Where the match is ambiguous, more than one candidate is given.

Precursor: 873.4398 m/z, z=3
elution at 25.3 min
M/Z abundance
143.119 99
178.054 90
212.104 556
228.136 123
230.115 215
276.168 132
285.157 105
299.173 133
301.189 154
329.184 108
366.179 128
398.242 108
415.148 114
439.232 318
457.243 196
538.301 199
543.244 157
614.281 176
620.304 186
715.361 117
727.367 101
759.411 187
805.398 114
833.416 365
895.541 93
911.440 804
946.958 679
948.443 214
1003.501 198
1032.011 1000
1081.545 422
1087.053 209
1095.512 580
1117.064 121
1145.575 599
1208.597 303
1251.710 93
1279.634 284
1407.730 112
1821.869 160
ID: GTAVGAVGIAPDSDKAIFDNVNTETR
Estimated confidence: 0.99
Mods: none; Formula: C111H180N32O41; Theoretical neutral mass: 2617.2984 Da; Mass error: -0.3 ppm; Share of listed intensity explained: 88%; Cleavages seen: 17 of 25; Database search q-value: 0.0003; Organism: Kuenenia stuttgartiensis; Precursor neutral mass: 2617.298 Da; Cleavage: one end was not made by the enzyme
Identified fragments: 212.104 b(3)-H2O, 228.136 internal AVG, 230.115 b(3), 276.168 y(2), 285.157 internal GAVG, 299.173 internal AVGA, 301.189 a(4), 329.184 b(4), 415.148 internal PDSD, 439.232 b(6)-H2O, 457.243 b(6), 538.301 b(7)-H2O, 543.244 internal PDSDK, 614.281 internal PDSDKA, 620.304 y(5), 805.398 y(14)^2, 833.416 y(7), 911.440 y(16)^2, 946.958 y(17)^2, 948.443 y(8), 1003.501 y(18)^2, 1032.011 y(19)^2, 1081.545 y(20)^2, 1095.512 y(9), 1117.064 y(21)^2, 1145.575 y(22)^2, 1208.597 y(10), 1279.634 y(11), 1407.730 y(12), 1821.869 y(16)

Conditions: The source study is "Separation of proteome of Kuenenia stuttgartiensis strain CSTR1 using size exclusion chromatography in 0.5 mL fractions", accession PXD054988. Taxonomy: Candidatus Kuenenia stuttgartensis. Recorded for this sample: run type: fraction series; strain: CSTR1; material: cell extract; extract: size exclusion fraction F3 (0.5 mL); fraction: F3. Digestion of the proteins employed trypsin. Spectra were recorded on Orbitrap Fusion using HCD fragmentation.